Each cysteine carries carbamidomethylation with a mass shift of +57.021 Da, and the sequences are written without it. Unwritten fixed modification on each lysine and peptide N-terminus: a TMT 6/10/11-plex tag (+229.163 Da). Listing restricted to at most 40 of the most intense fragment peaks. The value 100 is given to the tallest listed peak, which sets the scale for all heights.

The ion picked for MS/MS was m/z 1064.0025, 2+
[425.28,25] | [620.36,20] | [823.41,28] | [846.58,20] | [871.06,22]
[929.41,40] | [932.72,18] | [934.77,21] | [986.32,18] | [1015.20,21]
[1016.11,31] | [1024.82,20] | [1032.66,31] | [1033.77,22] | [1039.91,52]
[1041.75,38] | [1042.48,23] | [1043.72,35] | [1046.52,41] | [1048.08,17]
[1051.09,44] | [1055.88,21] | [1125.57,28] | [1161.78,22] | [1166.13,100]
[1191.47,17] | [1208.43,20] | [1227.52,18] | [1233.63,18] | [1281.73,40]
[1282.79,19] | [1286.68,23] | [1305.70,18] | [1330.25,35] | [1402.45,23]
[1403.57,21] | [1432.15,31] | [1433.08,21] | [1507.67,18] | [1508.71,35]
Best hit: LNYPENGWTPGEDSYR (prob. 0.90)
Intensity explained: 21% | Bonds covered: 4 of 15 | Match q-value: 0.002 | Protein match: Neuropilin-1 (NRP1, O14786) | Taxon: Homo sapiens
Matched peaks:
[425.28,25] y3+ | [620.36,20] b3+ | [823.41,28] y7+ | [846.58,20] b5+ | [871.06,22] unassigned
[929.41,40] unassigned | [932.72,18] a6+ | [934.77,21] unassigned | [986.32,18] unassigned | [1015.20,21] unassigned
[1016.11,31] unassigned | [1024.82,20] unassigned | [1032.66,31] unassigned | [1033.77,22] unassigned | [1039.91,52] unassigned
[1041.75,38] unassigned | [1042.48,23] unassigned | [1043.72,35] unassigned | [1046.52,41] unassigned | [1048.08,17] unassigned
[1051.09,44] unassigned | [1055.88,21] precursor-NH3++ | [1125.57,28] unassigned | [1161.78,22] unassigned | [1166.13,100] unassigned
[1191.47,17] unassigned | [1208.43,20] unassigned | [1227.52,18] unassigned | [1233.63,18] unassigned | [1281.73,40] y11+
[1282.79,19] y11+ isotope | [1286.68,23] b9-H2O+ | [1305.70,18] unassigned | [1330.25,35] unassigned | [1402.45,23] unassigned
[1403.57,21] unassigned | [1432.15,31] unassigned | [1433.08,21] unassigned | [1507.67,18] y13+ | [1508.71,35] unassigned

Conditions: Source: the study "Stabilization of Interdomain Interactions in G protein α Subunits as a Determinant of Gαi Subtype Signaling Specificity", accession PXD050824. The sample analysed here came from Homo sapiens. Protein digestion was performed with trypsin. Fragment spectra were generated by CID and measured on Orbitrap Fusion. The fragment scans are low resolution (about ±0.5 m/z).